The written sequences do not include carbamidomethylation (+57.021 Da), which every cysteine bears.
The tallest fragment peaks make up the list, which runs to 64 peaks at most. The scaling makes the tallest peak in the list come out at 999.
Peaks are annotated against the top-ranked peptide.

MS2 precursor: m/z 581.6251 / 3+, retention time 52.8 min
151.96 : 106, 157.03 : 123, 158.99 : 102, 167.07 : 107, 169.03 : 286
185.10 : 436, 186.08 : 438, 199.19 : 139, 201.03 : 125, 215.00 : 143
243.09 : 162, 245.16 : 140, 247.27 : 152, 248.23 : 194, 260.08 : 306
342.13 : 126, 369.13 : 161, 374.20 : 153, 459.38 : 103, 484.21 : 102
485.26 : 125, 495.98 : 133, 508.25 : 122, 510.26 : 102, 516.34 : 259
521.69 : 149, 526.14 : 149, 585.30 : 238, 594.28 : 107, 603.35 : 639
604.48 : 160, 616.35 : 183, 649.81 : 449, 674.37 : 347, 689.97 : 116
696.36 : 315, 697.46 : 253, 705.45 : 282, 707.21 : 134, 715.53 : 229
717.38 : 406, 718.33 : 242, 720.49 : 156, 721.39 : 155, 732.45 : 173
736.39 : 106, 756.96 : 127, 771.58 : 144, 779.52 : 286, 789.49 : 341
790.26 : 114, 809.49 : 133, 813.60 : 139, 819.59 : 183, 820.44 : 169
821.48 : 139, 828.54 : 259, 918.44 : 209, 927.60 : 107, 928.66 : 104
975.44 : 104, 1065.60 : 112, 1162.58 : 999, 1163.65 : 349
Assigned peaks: 185.10 [y1] | 369.13 [y3] | 516.34 [y4] | 603.35 [y5] | 674.37 [y6] | 789.49 [y7] | 918.44 [y8] | 1065.60 [y9] | 1162.58 [y10] | 649.81 [y11(2+)] | 779.52 [y13(2+)] | 186.08 [b2] | 167.07 [y1-H2O] | 585.30 [y5-H2O] | 169.03 [b2-NH3] | 604.48 [y5+i] | 1163.65 [y10+i]
Possible peptides:
1. GQMQK(+8.01)PFEDASFALR(+10.01) (0.99)
Theoretical neutral mass: 1741.8577 Da; Precursor mass error: -2.4 ppm

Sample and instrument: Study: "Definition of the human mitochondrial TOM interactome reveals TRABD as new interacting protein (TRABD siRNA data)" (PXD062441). Sample source (organism): Homo sapiens. The sample: strain: HEK293 Flp-In T-REx; material: whole cell lysate; medium: SILAC DMEM high glucose with 10% dialyzed FBS; time: 72 h after siRNA transfection; silac mix: TRABD siRNA versus non-targeting siRNA. The digesting enzyme was trypsin. The mass spectrometer used was Orbitrap Ascend, with HCD as the fragmentation method. Fragments were measured at unit resolution, so match them within 0.5 m/z.